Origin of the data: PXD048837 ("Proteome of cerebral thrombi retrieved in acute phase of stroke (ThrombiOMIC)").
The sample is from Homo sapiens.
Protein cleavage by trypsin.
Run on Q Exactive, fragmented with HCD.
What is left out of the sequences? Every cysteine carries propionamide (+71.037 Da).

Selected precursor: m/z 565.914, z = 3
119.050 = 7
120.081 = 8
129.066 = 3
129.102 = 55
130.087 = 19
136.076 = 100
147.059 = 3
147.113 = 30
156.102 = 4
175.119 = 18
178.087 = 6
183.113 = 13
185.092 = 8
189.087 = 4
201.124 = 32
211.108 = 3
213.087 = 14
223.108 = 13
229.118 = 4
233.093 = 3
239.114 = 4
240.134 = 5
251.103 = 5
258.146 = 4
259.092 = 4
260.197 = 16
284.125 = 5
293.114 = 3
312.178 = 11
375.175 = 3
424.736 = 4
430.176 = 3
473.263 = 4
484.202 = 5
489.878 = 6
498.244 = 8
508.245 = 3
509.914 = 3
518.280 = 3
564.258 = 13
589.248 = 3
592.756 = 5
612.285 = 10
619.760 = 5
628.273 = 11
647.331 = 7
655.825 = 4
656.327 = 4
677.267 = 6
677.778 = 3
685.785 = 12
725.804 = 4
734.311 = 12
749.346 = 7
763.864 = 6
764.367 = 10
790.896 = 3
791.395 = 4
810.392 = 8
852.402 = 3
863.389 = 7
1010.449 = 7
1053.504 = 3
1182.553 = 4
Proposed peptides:
1. EVPDACFNHNGEHR (very strong)
PTMs: only the fixed ones; Molecular formula: C70H102N24O24S; Matched intensity: 28%; Backbone bonds with an ion: 10 of 13; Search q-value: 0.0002; Protein match: Thrombospondin-1 (THBS1, P07996); Organism: Homo sapiens; Precursor neutral mass: 1694.720 Da
Peak labels: {"F immonium": 120.081, "y1": 175.119, "a2": 201.124, "b2-H2O": 211.108, "b2": 229.118, "PDA internal": 284.125, "y2": 312.178, "y6^2+": 375.175, "y12^3+": 489.878, "y4": 498.244, "y9^2+": 592.756, "y5": 612.285, "y11-NH3^2+": 677.267, "y11^2+": 685.785, "y12-NH3^2+": 725.804, "y12^2+": 734.311, "y6": 749.346, "y7": 863.389, "y8": 1010.449}